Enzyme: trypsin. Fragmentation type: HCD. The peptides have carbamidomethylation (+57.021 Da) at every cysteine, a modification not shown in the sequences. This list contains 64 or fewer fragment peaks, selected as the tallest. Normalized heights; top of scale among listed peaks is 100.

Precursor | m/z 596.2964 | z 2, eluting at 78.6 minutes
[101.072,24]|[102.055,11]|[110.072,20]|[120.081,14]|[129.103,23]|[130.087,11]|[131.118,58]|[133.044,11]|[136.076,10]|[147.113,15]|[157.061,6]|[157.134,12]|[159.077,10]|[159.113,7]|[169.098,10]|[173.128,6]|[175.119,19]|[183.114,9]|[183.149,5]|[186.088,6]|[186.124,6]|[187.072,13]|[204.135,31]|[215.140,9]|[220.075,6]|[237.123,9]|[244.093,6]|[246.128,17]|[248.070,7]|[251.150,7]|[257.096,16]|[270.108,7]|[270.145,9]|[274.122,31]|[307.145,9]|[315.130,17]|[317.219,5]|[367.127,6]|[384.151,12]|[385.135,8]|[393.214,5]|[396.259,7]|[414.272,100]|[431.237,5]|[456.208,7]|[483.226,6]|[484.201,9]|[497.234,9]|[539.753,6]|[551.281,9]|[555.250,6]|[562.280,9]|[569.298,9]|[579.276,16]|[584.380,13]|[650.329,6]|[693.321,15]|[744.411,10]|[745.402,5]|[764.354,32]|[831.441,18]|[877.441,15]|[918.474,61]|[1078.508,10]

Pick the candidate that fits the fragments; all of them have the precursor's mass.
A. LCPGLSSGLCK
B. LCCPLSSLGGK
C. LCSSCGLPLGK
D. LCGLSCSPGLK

C, that is, LCSSCGLPLGK.

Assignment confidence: 0.99
What each peak is: 414.272 y4 | 918.474 y9 | 274.122 b2 | 204.135 y2 | 129.103 y1-18 | 831.441 y8 | 246.128 a2 | 147.113 y1 | 584.380 y6 | 130.087 y1-17 | 133.044 imm C(cam) | 744.411 y7 | 1078.508 y10 | 396.259 y4-18 | 186.124 y2-18 | 539.753 y10^2+ | 317.219 y3